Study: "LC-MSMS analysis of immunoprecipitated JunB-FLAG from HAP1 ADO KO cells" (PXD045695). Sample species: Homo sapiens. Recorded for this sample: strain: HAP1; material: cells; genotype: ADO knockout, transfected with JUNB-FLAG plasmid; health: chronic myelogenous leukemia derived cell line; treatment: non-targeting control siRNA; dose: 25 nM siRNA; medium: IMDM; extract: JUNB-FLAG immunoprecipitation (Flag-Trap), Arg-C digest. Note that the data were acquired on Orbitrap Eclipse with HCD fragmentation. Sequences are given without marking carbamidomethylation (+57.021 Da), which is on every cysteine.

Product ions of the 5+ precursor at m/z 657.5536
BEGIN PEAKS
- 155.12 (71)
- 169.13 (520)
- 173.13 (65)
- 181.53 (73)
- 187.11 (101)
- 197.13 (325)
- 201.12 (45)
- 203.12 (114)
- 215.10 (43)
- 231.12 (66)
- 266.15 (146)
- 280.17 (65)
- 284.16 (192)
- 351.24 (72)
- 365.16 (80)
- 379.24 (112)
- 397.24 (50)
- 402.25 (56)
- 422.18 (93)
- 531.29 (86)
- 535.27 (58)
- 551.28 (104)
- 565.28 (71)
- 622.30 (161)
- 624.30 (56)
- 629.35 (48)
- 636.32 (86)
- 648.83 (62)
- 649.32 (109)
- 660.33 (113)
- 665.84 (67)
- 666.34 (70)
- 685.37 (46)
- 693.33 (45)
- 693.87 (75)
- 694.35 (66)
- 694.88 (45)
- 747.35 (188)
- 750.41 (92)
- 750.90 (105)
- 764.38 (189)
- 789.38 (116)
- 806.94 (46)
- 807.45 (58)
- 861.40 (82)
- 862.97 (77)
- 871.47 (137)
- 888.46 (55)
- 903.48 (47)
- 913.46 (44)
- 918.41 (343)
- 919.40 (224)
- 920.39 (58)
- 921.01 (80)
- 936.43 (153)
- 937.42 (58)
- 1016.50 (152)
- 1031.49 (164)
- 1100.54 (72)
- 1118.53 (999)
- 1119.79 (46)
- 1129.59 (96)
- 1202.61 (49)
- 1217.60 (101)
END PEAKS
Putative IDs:
1. VMSGKLTVQEEQIVELIEKIGAVEEELNR	99%
Calculated mass: 3282.7381 Da | Intensity explained: 24% | From protein: Kinesin-like protein KIF11 (KIF11, P52732) | Stretches of unproven order: V1-M2, S3-E11, E15-L16, G21-A22, L27-R29
Marked peaks: y3 = 402.25, y4 = 531.29, y4 2+ = 266.15, y5 = 660.33, y6 = 789.38, y7 = 888.46, y9 = 1016.50, y10 = 1129.59, y11 2+ = 629.35, y12 2+ = 693.87, y13 2+ = 750.41, y15 2+ = 871.47, y16 2+ = 921.01, b2 = 231.12, b11 = 1202.61, b12 2+ = 665.84, y15-NH3 2+ = 862.97, a2 = 203.12, b12 2+ iso1 = 666.34, y13 2+ iso1 = 750.90